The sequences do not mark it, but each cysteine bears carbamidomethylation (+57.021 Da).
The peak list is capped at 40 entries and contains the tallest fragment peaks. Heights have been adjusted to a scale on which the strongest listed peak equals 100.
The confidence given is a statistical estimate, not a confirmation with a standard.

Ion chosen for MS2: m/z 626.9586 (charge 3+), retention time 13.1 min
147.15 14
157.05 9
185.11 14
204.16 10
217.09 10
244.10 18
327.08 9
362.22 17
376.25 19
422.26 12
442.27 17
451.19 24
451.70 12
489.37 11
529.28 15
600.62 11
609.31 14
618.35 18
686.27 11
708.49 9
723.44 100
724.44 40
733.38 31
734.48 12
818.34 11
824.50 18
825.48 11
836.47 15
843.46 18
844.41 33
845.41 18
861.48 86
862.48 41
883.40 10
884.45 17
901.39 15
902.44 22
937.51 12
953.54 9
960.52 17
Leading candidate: QTEESENTVQDEITQK, 0.99
PTMs: none; Precursor error: +2.6 ppm; Backbone bonds with an ion: 8 of 15; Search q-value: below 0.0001; Taxon: Nitrosopumilus maritimus; Measured neutral mass: 1877.854 Da; Order taken from the database: Q1-N7, T14-Q15
Peak identities: [(861.48, "y7"), (862.48, "y7 13C"), (844.41, "y7-NH3"), (733.38, "y6"), (451.19, "b8-H2O^2"), (376.25, "y3"), (845.41, "y7-NH3 13C"), (843.46, "y7-H2O"), (618.35, "y5"), (960.52, "y8"), (901.39, "b8-H2O"), (147.15, "y1"), (734.48, "y6 13C"), (686.27, "b6-H2O"), (818.34, "b7"), (489.37, "y4")]

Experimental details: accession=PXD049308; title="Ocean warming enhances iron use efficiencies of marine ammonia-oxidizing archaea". Species sampled: Nitrosopumilus maritimus SCM1. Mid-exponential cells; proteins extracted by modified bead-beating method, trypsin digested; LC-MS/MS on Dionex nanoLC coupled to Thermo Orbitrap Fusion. Sample details: strain: SCM1; material: whole cells; medium: trace metal clean medium with 1 mM ammonia. Digestion was done with trypsin. These spectra were measured on Orbitrap Fusion. MS2 resolution: low (0.5 m/z tolerance).